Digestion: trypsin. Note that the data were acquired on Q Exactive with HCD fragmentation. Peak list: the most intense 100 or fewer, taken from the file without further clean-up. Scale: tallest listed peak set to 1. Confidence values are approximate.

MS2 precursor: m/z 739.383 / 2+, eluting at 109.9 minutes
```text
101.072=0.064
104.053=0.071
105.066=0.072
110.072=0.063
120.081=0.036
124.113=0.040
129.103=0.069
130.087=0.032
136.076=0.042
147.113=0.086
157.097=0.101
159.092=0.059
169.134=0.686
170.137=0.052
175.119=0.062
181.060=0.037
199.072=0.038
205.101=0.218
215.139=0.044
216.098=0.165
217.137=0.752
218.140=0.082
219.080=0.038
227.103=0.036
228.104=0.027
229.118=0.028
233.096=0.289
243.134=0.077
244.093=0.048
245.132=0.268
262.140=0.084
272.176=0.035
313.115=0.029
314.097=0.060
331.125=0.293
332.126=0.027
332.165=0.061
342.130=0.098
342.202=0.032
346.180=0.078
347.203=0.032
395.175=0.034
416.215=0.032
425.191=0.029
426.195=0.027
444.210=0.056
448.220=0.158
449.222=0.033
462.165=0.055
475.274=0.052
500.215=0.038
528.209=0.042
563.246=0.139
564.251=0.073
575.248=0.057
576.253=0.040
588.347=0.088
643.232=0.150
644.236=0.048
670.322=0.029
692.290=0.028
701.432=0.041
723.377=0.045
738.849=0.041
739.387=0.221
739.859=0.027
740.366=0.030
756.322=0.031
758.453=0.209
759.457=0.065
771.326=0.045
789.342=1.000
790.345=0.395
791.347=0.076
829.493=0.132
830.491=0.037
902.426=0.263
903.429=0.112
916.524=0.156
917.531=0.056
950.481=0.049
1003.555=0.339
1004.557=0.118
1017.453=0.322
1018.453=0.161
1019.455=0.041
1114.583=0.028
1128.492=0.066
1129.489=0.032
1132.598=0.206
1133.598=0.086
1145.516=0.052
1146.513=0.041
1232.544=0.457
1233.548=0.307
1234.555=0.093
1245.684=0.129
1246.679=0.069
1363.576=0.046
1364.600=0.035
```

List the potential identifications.
TMLESSAGLIQTAR (0.90)

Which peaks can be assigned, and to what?
Imm-Q (101.072), Imm-M (104.053), y1 (175.119), a2 (205.101), int. SAG (216.098), b2 (233.096), b3 (346.180), y3 (347.203), y5 (588.347), y6 (701.432), precursor++ (739.387), y7 (758.453), y7 isotope (759.457), y8 (829.493), y8 isotope (830.491), y9 (916.524), y9 isotope (917.531), y10 (1003.555), y10 isotope (1004.557), y11-H2O (1114.583), y11 (1132.598), y11 isotope (1133.598), y12 (1245.684), y12 isotope (1246.679)

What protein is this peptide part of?
Talin-1 (TLN1, P54939, Gallus gallus), residues 1604 to 1617.